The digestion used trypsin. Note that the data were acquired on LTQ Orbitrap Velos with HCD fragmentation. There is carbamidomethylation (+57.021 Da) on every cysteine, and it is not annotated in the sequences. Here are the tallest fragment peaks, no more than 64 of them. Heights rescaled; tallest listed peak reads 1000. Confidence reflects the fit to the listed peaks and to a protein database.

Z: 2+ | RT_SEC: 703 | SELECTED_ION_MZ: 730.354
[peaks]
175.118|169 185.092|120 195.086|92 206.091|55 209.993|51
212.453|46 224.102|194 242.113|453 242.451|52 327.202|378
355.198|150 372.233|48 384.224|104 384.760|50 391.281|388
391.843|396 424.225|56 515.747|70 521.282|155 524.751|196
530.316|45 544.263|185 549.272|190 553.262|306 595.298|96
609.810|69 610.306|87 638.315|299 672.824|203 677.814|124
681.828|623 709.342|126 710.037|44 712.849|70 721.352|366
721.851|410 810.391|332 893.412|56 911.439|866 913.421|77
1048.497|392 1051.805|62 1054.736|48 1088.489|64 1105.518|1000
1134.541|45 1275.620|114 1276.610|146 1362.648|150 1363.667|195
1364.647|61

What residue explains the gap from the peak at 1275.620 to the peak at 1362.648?
Subtraction gives 87.028, which matches the residue mass of serine (S) (87.032).

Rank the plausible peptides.
PSGIGHTTNCFLR
How sure: 99%

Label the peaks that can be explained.
175.118: y1, 185.092: b2, 195.086: int(GH), 224.102: b3-H2O, 242.113: b3, 327.202: a4, 355.198: b4, 515.747: y8-H2O(2+), 521.282: a6, 524.751: y8(2+), 544.263: y9-H2O(2+), 549.272: b6, 553.262: y9(2+), 595.298: y4, 609.810: y10(2+), 638.315: y11(2+), 672.824: y12-H2O(2+), 681.828: y12(2+), 709.342: y5, 721.352: precursor-H2O(2+), 721.851: precursor-NH3(2+), 810.391: y6, 911.439: y7, 1048.497: y8, 1088.489: y9-NH3, 1105.518: y9, 1275.620: y11, 1362.648: y12

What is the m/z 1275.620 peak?
The peak at m/z 1275.620 is assigned to y11, which represents the last 11 residues (GIGHTTNCFLR), charge 1+.